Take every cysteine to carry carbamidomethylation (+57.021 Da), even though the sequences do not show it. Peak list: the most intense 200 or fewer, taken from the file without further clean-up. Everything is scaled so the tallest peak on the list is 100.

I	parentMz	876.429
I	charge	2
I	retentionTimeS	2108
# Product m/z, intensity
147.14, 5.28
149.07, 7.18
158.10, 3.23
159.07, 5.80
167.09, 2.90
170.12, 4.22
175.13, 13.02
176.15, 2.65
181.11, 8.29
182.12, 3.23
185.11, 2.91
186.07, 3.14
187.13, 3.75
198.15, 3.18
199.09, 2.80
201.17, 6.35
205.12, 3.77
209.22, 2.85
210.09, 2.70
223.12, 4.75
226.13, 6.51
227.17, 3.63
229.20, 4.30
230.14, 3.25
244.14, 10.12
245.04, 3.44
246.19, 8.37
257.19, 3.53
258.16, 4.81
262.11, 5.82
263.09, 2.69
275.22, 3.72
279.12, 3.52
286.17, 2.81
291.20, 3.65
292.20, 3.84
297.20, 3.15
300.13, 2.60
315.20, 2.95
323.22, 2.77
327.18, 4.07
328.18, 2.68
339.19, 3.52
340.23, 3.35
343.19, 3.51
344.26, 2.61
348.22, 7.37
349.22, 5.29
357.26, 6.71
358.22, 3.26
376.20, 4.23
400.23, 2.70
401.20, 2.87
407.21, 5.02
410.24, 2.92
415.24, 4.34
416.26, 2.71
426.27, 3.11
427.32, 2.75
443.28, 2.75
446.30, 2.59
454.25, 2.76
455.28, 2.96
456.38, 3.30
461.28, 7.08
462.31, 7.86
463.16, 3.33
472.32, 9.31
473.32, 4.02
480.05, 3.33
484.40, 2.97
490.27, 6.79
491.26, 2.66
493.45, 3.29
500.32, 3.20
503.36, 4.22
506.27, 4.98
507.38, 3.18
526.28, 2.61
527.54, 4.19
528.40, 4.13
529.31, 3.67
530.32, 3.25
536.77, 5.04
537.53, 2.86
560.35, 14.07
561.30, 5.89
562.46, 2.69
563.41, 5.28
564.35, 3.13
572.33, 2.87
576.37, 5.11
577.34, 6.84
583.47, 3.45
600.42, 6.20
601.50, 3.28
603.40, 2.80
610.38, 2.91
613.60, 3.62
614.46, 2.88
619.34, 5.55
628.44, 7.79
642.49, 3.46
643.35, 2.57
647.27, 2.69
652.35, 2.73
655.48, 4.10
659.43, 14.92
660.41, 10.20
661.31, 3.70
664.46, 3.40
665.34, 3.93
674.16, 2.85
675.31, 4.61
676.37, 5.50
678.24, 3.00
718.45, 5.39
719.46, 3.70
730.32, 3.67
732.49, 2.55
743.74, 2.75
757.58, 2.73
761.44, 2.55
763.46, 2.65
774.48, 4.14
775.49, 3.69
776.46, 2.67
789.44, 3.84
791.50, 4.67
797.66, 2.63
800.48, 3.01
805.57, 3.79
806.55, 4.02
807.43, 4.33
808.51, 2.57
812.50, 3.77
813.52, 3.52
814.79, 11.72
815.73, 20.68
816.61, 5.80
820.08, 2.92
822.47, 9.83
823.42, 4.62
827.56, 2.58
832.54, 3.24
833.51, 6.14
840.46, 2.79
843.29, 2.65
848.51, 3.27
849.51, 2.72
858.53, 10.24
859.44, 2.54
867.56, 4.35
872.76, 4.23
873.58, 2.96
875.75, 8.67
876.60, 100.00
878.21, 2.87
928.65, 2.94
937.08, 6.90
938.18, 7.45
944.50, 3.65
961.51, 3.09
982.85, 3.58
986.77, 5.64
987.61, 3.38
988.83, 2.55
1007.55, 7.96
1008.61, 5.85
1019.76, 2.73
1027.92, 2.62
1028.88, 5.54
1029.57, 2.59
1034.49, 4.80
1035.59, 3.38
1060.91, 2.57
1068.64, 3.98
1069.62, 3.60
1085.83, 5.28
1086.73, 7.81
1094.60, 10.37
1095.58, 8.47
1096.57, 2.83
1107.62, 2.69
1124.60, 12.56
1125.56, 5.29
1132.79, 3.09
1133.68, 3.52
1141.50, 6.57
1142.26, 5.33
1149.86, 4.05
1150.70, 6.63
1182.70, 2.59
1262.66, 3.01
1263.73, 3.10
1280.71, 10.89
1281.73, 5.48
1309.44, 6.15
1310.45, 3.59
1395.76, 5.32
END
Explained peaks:
mz,ion
147.14,y1
275.22,y2
376.20,y3
490.27,y4
619.34,y5
718.45,y6
833.51,y7
961.51,y8
1124.60,y9
1280.71,y11
1395.76,y12
244.14,b2
357.26,b3
472.32,b4
529.31,b5
628.44,b6
791.50,b7
1034.49,b9
1133.68,b10
1262.66,b11
257.19,y2-H2O
226.13,b2-H2O
454.25,b4-H2O
455.28,b4-NH3
610.38,b6-H2O
600.42,a6
867.56,prec-H2O²⁺
491.26,y4 13C
1035.59,b9 13C
1125.56,y9 13C
1281.73,y11 13C
Sequences that fit:
* KDIDGVYQDVENTQK | 99%
Modified residues: none
Monoisotopic mass: 1750.8374 Da
Matched intensity: 17%
From protein: Paraflagellar rod component (Tb08.29O9.260, Q580G8)
Precursor neutral mass: 1750.843 Da

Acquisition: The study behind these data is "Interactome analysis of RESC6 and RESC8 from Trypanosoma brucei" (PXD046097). Sample source (organism): Trypanosoma brucei. Biotin labelling (100 µM, 20 min), mitochondrial isolation, streptavidin bead pulldown, SDS-aided on-bead precipitation and trypsin digestion; nano-LC on a 65 cm CSH C18 column, Orbitrap Fusion Lumos, DDA with HCD and ion trap MS2. Recorded for this sample: strain: procyclic form 29-13; material: mitochondrial extract; extract: streptavidin pulldown of biotinylated proteins; genotype: parental (no TurboID). Proteolysis was carried out with trypsin. Spectra were acquired by HCD fragmentation; the instrument was Orbitrap Fusion Lumos. Fragments were measured at unit resolution, so match them within 0.5 m/z.